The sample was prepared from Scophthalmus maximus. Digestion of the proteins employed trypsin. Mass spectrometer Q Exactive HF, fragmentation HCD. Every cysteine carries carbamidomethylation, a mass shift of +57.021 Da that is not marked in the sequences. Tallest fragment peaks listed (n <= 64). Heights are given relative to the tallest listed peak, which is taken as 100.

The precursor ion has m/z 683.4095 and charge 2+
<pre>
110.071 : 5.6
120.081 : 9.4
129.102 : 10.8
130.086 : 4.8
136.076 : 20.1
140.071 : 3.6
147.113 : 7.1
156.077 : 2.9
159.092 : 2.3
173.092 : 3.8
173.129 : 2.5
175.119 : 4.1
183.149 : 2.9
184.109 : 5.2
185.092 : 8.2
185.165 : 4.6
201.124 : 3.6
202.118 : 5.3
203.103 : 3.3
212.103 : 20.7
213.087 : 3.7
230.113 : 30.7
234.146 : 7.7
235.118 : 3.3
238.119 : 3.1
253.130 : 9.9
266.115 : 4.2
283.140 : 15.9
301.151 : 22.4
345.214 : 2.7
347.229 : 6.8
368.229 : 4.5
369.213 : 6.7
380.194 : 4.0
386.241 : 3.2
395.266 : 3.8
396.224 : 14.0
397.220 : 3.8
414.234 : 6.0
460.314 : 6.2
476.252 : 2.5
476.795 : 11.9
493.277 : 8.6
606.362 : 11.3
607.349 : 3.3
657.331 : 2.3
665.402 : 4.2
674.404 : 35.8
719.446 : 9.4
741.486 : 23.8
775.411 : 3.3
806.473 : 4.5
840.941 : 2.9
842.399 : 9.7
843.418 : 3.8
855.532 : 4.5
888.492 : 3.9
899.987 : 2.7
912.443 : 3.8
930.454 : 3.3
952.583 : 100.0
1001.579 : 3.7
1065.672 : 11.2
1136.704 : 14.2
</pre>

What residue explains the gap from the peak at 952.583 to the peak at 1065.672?
The difference is 113.089, which corresponds to leucine or isoleucine (L/I), residue mass 113.084.

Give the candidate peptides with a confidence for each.
  QTALPNPALILSK (prob. 99%)

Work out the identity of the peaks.
952.58 = y9, 674.40 = parent-H2O 2+, 230.11 = b2, 741.49 = y7, 301.15 = b3, 212.10 = b2-H2O, 283.14 = b3-H2O, 1136.70 = y11, 396.22 = b4-H2O, 476.80 = y9 2+, 606.36 = internal PNPALI, 1065.67 = y10, 129.10 = y1-H2O, 493.28 = b5-H2O, 234.15 = y2, 147.11 = y1, 347.23 = y3, 460.31 = y4, 414.23 = b4, 202.12 = a2, 130.09 = y1-NH3, 855.53 = y8, 380.19 = internal PNPA, 888.49 = b9-H2O, 173.09 = internal TA, 395.27 = internal PALI, 1001.58 = b10-H2O, 213.09 = b2-NH3, 201.12 = internal LS, 775.41 = b8-H2O, 386.24 = a4, 173.13 = internal LS-CO

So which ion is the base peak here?
m/z 952.583 is labelled y9, which refers to the last 9 residues (PNPALILSK), charge 1+.

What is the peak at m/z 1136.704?
m/z: 1136.704 | Ion: y11 | Description: the last 11 residues (ALPNPALILSK), charge 1+

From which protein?
NADH dehydrogenase [ubiquinone] 1 beta subcomplex subunit 10 (NDUFB10, A0A2U9CSA9), residues 23 to 35.